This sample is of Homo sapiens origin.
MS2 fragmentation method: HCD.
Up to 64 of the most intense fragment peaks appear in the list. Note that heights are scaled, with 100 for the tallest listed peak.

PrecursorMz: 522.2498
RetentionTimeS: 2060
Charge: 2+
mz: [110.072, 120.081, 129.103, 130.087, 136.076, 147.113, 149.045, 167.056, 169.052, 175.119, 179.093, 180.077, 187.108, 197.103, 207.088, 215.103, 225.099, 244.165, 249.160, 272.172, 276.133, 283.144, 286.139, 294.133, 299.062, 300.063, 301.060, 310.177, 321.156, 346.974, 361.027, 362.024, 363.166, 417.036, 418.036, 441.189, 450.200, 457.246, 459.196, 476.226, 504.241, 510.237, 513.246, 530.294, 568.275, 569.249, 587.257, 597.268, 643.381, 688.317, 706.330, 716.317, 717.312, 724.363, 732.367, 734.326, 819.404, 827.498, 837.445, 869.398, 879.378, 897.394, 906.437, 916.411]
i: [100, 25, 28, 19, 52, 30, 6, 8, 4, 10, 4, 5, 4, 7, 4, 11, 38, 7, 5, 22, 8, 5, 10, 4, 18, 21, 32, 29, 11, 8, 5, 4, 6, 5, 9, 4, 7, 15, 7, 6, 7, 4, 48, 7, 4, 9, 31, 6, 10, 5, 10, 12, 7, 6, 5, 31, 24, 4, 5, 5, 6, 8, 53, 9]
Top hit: HSSFQFYK, secure
Modified residues: none; Formula: C50H66N12O13; Error: -2.1 ppm; Share of listed intensity explained: 69%; Bond coverage: 7 of 7; Source protein: Cathepsin L2 (CTSV, O60911); Protein positions: 254-261; Precursor neutral mass: 1042.485 Da; Order not fixed by the main ion series: none
Peaks accounted for: y1 = 147.113; y2 = 310.177; y3 = 457.246; y5 = 732.367; y6 = 819.404; y7 = 906.437; b2 = 225.099; b4 = 459.196; b5 = 587.257; b5^2 = 294.133; b6 = 734.326; b7 = 897.394; y1-H2O = 129.103; y1-NH3 = 130.087; y4-NH3 = 568.275; b2-H2O = 207.088; b4-H2O = 441.189; b5-H2O = 569.249; b6-H2O = 716.317; b7-H2O = 879.378; a2 = 197.103; a6 = 706.330; a7 = 869.398; prec-H2O^2 = 513.246; int. FQ = 276.133; int. SFQ = 363.166; int. SSFQ = 450.200; int. SFQF = 510.237; immonium H = 110.072; immonium F = 120.081; immonium Y = 136.076